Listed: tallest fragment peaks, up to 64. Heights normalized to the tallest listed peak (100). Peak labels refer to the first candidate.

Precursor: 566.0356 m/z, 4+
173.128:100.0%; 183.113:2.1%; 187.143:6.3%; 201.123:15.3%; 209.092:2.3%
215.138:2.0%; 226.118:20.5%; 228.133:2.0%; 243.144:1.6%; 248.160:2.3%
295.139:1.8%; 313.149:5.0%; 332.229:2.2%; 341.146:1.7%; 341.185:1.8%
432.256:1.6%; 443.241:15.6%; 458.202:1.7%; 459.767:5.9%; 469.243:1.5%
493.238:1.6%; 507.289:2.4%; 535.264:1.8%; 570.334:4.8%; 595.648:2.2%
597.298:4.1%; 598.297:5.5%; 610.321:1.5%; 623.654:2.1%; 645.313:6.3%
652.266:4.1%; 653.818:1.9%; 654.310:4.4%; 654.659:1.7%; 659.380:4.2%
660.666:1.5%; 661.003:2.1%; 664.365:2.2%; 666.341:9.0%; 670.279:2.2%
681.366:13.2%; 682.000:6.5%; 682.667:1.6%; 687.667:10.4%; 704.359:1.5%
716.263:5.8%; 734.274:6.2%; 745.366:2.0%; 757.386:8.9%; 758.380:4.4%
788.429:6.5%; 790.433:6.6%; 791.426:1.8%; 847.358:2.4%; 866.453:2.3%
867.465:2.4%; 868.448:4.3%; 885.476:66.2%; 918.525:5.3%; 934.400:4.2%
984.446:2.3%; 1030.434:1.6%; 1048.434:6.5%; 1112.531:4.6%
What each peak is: y3 +REK 432.256, y5 +NI 659.380, y6 +E 788.429, y7 +P 885.476, y7(2+) 443.241, y8(2+) +K 507.289, y11(2+) +LSN 664.365, y15(3+) 595.648, y17(3+) +EM[Oxidation] 687.667, b2 +SI 201.123, b8 934.400, y7-H2O 867.465, y7-NH3 868.448, b2-H2O 183.113, b9-NH3 1030.434, a2 173.128, int. NI 228.133, int. NK 243.144, int. PEN 341.146, int. NKPE 469.243
Best candidate: SIEM[Oxidation]GREDLSNKPENIREK
ID confidence: highly likely, 90%
Alternative assignments: nothing close
Chemical formula: C92H157N29O35S
Calculated mass: 2260.1118 Da
Matched intensity: 57%
Bonds covered: 8 of 18
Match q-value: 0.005

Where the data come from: Experimental condition: organism: Trichodesmium; material: colonies of mixed morphology; setting: open ocean surface, subtropical Atlantic; extract: SDS protein extract, tryptic digest. The protein sample was treated with trypsin for digestion. Spectrometer: Q Exactive HF.